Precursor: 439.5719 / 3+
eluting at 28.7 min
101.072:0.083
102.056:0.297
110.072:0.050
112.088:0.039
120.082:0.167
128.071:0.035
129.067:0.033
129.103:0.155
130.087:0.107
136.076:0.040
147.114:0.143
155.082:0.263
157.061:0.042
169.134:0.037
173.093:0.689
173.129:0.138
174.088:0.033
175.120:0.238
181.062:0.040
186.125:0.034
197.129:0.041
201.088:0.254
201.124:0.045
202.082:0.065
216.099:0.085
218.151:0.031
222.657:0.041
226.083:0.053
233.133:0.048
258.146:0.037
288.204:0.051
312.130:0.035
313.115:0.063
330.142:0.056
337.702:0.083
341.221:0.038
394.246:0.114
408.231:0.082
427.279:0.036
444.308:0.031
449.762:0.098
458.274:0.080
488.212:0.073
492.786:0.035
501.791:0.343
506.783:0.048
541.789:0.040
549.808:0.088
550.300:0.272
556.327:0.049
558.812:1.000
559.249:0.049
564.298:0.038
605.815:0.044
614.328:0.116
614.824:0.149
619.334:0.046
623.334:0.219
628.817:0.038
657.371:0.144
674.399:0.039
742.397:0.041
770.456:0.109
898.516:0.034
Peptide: AENSQLTERIR
How sure: almost certain, 99%
PTMs: none; Elemental formula: C53H93N19O20; Mass error: +7.2 ppm; Explained intensity: 70%; Backbone bonds with an ion: 9 of 10; Neutral mass: 1315.694 Da
Explained peaks: 101.072 [imm Q] | 102.056 [imm E] | 112.088 [imm R-NH3] | 173.093 [a2] | 174.088 [internal NS-CO] | 175.120 [y1] | 201.088 [b2] | 202.082 [internal NS] | 216.099 [internal SQ] | 222.657 [y3(2+)] | 288.204 [y2] | 312.130 [internal NSQ-H2O] | 330.142 [internal NSQ] | 337.702 [y5(2+)] | 394.246 [y6(2+)] | 427.279 [y3-NH3] | 444.308 [y3] | 449.762 [y7-NH3(2+)] | 458.274 [y7(2+)] | 492.786 [y8-H2O(2+)] | 501.791 [y8(2+)] | 549.808 [y9-H2O(2+)] | 550.300 [y9-NH3(2+)] | 556.327 [y4-NH3] | 558.812 [y9(2+)] | 614.328 [y10-H2O(2+)] | 614.824 [y10-NH3(2+)] | 623.334 [y10(2+)] | 657.371 [y5-NH3] | 674.399 [y5] | 770.456 [y6-NH3] | 898.516 [y7-NH3]

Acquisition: The sample was obtained from Homo sapiens. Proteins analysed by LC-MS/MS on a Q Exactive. Recorded for this sample: method: Q Exactive, LC-MS/MS. The sample was digested using trypsin. Fragmentation method: HCD.